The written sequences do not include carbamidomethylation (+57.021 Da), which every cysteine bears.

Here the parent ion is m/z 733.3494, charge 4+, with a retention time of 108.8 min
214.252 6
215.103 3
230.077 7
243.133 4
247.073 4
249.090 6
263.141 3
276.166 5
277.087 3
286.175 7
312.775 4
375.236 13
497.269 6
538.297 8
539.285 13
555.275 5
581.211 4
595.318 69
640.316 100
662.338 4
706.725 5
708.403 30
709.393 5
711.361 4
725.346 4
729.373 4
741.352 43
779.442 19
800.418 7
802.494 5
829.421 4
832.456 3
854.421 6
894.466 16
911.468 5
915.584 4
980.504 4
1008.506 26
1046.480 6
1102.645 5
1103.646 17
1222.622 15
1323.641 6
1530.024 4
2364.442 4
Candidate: TALASAVDAMDFINDATDVNDALGYVTR at M+1
Confidence: 75%
Next best: TALASAVDAMDFIN[+0.9840]DATDVNDALGYVTR [10%]
Deamidation and a 13C precursor both add about 1 Da.
Species: Homo sapiens
Fragment matches (first sequence): 276.166 y2 | 375.236 y3 | 538.297 y4 | 595.318 y5 | 708.403 y6 | 779.442 y7 | 894.466 y8 | 1008.506 y9 | 1222.622 y11 | 1323.641 y12 | 662.338 y12++ | 286.175 b3 | 729.373 b8 | 800.418 b9 | 1046.480 b11 | 497.269 b6-H2O | 711.361 b8-H2O | 215.103 internal VD | 230.077 internal ND | 247.073 internal MD

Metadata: The origin of the sample is Homo sapiens. Experimental condition: material: lung tissue; clinical group: adjacent non-malignant lung tissue; method: nanoLC-MS/MS, Q Exactive Plus, data-dependent, label-free. The fragments were produced by HCD.